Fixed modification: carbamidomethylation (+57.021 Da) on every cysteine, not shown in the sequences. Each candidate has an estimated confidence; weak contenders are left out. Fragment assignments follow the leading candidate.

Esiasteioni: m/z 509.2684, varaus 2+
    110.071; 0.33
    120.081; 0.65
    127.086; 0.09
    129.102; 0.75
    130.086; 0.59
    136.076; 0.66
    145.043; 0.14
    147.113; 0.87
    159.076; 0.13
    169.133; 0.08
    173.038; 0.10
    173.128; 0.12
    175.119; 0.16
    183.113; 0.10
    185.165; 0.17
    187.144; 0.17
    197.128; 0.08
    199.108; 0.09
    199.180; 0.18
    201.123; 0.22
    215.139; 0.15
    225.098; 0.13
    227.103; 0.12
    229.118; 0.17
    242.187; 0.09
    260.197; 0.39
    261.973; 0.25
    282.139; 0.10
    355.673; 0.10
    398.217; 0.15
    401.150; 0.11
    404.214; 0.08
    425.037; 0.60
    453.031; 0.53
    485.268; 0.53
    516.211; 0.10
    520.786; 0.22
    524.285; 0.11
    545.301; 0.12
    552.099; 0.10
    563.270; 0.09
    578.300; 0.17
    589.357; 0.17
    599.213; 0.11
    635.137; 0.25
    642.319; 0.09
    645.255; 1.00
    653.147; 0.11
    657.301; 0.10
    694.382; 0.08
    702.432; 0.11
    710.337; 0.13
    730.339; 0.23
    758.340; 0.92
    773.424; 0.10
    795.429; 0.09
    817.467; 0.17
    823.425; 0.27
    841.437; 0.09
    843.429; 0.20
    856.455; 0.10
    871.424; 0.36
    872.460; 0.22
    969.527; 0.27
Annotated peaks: 129.10 is y1-H2O, 130.09 is y1-NH3, 147.11 is y1, 242.19 is y2-H2O, 260.20 is y2, 516.21 is b5, 589.36 is y5, 645.26 is b6, 758.34 is b7, 843.43 is a8, 871.42 is b8
Peptide matches:
#1 M(ox)AD(-h2o)LSELLK: 0.45
Observed mass: 1016.522 Da

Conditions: The specimen is from Homo sapiens. Recorded for this sample: strain: HEK293T; material: cells; genotype: overexpression of Flag-tagged Amuc_2172; treatment: bait: Flag-Amuc_2172; extract: anti-Flag immunoprecipitation. Peptides were produced with trypsin as the protease. Spectra were recorded on Orbitrap Fusion Lumos using HCD fragmentation.